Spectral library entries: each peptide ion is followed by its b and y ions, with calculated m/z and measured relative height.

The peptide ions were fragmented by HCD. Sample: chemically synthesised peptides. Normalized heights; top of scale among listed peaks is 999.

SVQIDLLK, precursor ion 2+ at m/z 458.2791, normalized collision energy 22
147.113 40 y1
187.108 430 b2
260.197 30 y2
315.166 90 b3
365.229 220 y6^2
373.281 20 y3
414.763 50 y7^2
428.250 40 b4
488.308 70 y4
601.392 250 y5
729.451 999 y6

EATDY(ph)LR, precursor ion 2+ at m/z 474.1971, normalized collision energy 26
175.119 210 y1
201.087 170 b2
288.203 400 y2
302.135 10 b3
323.633 40 y4^2
374.157 999 y5^2
409.676 40 y6^2
531.233 639 y3
646.260 949 y4
747.307 829 y5
818.344 80 y6

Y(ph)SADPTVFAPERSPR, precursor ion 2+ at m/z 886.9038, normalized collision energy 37
175.119 40 y1
272.172 50 y2
331.069 20 b2
359.204 30 y3
406.722 30 y7^2
480.257 70 y8^2
515.305 40 y4
517.133 30 b4
529.791 40 y9^2
580.315 20 y10^2
628.841 999 y11^2
686.354 20 y12^2
721.873 10 y13^2
741.400 90 y6
765.389 10 y14^2
812.437 50 y7
814.302 10 b7
959.506 60 y8
1058.574 20 y9
1159.622 10 y10
1256.675 10 y11

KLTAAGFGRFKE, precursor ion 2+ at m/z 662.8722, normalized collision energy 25
148.060 80 y1
242.186 220 b2
276.155 50 y2
343.234 110 b3
414.271 110 b4
423.224 40 y3
456.240 20 y8^2
485.308 190 b5
491.759 20 y9^2
525.298 20 b10^2
542.283 340 y10^2
589.346 999 b11^2
598.825 310 y11^2
636.346 130 y5
689.398 70 b7
783.415 80 y6
840.436 430 y7
902.521 30 b9
911.473 290 y8
982.510 210 y9
1049.589 40 b10
1083.558 509 y10
1196.642 160 y11

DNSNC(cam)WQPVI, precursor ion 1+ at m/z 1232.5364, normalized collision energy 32
230.077 210 b2
231.170 280 y2
317.109 160 b3
328.223 509 y3
431.152 480 b4
456.282 170 y4
591.183 999 b5
777.262 230 b6
905.321 110 b7